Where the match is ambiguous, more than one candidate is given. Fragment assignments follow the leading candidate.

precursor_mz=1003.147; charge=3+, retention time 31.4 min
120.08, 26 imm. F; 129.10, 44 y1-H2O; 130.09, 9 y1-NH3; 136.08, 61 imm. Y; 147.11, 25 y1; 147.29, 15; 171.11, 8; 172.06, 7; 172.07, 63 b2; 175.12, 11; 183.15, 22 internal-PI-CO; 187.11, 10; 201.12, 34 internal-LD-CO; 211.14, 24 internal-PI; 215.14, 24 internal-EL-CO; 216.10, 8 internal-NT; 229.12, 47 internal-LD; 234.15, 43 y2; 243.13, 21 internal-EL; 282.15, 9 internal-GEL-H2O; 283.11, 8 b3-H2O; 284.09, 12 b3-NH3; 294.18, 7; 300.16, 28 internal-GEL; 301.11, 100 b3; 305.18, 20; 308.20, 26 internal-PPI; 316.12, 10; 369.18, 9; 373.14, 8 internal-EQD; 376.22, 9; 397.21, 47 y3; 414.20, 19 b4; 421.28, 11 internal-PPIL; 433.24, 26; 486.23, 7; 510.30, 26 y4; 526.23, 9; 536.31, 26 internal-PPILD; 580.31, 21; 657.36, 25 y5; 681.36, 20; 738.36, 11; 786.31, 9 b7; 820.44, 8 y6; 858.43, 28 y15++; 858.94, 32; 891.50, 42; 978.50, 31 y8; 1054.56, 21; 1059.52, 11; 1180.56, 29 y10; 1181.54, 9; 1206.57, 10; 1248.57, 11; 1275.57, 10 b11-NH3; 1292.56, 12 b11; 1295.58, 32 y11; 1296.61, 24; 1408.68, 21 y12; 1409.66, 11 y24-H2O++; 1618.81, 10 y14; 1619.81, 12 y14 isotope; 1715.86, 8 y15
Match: NGELEQDYKNTPPILDSDGTYFLYSK (high)
Modifications: none | Chemical formula: C135H199N31O47 | Matched intensity: 74% | Bond coverage: 16 of 25 | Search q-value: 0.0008

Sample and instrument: The enzyme used for digestion was trypsin. Instrument: Orbitrap Fusion Lumos (fragmentation by HCD).